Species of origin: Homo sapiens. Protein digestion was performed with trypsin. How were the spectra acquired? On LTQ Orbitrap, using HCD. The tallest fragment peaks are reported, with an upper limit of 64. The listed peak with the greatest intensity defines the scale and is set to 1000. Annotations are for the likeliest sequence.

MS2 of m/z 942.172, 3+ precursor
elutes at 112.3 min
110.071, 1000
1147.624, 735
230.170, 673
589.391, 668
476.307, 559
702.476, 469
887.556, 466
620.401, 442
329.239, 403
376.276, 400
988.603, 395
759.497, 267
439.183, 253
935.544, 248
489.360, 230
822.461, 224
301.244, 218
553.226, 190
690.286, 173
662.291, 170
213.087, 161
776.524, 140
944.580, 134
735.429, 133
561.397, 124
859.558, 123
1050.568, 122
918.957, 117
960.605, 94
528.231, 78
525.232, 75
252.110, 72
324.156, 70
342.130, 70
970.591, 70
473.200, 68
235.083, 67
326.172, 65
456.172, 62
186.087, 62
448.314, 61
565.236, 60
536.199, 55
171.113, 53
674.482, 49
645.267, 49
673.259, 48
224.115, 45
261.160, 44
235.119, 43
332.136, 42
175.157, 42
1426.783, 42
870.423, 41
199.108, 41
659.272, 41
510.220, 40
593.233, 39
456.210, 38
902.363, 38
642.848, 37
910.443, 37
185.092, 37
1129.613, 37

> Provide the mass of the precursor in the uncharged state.
2823.494 Da [(m/z − 1.00728) × 3].

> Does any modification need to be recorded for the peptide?
Yes (a TMT 6/10/11-plex tag on the N-terminus and a TMT 6/10/11-plex tag on K21).

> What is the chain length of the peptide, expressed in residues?
The peptide has 21 residues.

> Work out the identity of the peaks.
110.07 (Imm-H), 1147.62 (y8), 230.17 (cleaved tag), 589.39 (b3), 476.31 (b2), 702.48 (b4), 887.56 (b6), 620.40 (y3), 329.24 (b1), 376.28 (y1), 988.60 (b7), 759.50 (b5), 439.18 (int. PPED), 935.54 (y6), 489.36 (y2), 822.46 (y5), 301.24 (a1), 553.23 (int. PPEDN), 690.29 (int. PPEDNH), 213.09 (int. PD), 735.43 (y4), 561.40 (a3), 859.56 (a6), 1050.57 (y7), 918.96 (y14^2), 960.61 (a7), 528.23 (int. PDLSD), 252.11 (int. NH), 324.16 (int. PPE), 342.13 (int. PED), 970.59 (b7-H2O), 326.17 (int. PDL), 456.17 (int. PEDN), 186.09 (int. GQ), 448.31 (a2), 171.11 (int. LG), 674.48 (a4), 224.12 (int. NH-CO), 261.16 (int. FL), 235.12 (int. HP), 1426.78 (b11), 870.42 (y13^2), 199.11 (int. TP), 659.27 (int. PDLSDM), 593.23 (int. PEDNH), 642.85 (y9^2), 910.44 (y14-NH3^2), 185.09 (int. PD-CO), 1129.61 (y8-H2O)

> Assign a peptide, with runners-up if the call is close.
1. [+229.1629]-VFLLGQTPPEDNHPDLSDMLK[+229.1629] 99%

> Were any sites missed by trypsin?
The peptide contains none.

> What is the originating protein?
N-acetyllactosaminide beta-1,3-N-acetylglucosaminyltransferase 2 (B3GNT2, Q9NY97), residues 179 to 199.

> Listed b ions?
b1, b2, b3, b4, b5, b6, b7 and b11.